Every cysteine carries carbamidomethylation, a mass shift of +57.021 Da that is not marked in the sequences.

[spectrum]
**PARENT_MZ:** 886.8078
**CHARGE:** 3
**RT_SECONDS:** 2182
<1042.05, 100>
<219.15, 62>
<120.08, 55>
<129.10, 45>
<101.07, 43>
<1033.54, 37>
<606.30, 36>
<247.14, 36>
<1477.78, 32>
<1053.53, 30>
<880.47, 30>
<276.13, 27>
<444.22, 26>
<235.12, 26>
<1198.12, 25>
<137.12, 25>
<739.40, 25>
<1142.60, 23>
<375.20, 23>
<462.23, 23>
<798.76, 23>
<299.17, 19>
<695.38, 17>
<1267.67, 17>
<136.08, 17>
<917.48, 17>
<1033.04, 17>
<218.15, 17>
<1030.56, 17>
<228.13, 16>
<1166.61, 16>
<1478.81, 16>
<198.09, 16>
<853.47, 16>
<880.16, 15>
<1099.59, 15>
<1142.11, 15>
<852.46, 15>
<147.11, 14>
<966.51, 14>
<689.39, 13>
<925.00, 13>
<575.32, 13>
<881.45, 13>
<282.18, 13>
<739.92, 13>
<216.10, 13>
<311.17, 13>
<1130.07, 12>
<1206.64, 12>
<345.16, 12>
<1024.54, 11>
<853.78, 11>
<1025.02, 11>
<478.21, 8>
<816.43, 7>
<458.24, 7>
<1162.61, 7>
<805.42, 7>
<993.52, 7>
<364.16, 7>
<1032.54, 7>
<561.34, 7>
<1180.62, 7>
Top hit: VFQSLPHENKPLTLSNYQTNKAK picked at isotope +1 - 90%
Modified residues: none | Elemental formula: C119H189N33O36 | Explained intensity: 73% | Source protein: Cystatin-B (CSTB, P04080) | Protein positions: 69-91 | Organism: Homo sapiens | Precursor neutral mass: 2657.402 Da (M+1 peak)
Assignments:
- y(18)²⁺, 1042.05
- a(2), 219.15
- immonium F, 120.08
- y(1)-H2O, 129.10
- immonium Q, 101.07
- y(18)-NH3²⁺, 1033.54
- internal PHENK, 606.30
- b(2), 247.14
- y(13), 1477.78
- y(9), 1053.53
- p-H2O³⁺, 880.47
- internal FQ, 276.13
- b(4)-H2O, 444.22
- internal PH, 235.12
- y(13)²⁺, 739.40
- y(20)²⁺ M+1, 1142.60
- b(3), 375.20
- b(4), 462.23
- y(11), 1267.67
- immonium Y, 136.08
- y(18)-H2O²⁺, 1033.04
- y(2), 218.15
- y(10), 1166.61
- internal QS-H2O, 198.09
- y(7) M+1, 853.47
- y(20)²⁺, 1142.11
- y(7), 852.46
- y(1), 147.11
- y(8), 966.51
- y(6), 689.39
- y(16)²⁺, 925.00
- b(5), 575.32
- internal QS, 216.10
- internal PHEN, 478.21
- b(10)-H2O, 1162.61
- y(17)²⁺, 993.52
- internal PHE, 364.16
- y(5), 561.34
- b(10), 1180.62

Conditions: The sample was taken from Homo sapiens. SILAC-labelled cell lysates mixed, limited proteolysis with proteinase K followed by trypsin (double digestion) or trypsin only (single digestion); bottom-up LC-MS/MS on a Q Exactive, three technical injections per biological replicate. Experimental condition: material: cell lysate; method: SILAC, Q Exactive; silac pair: MCF-10A vs MCF-7. The proteins were cleaved with trypsin. Fragmentation type: HCD.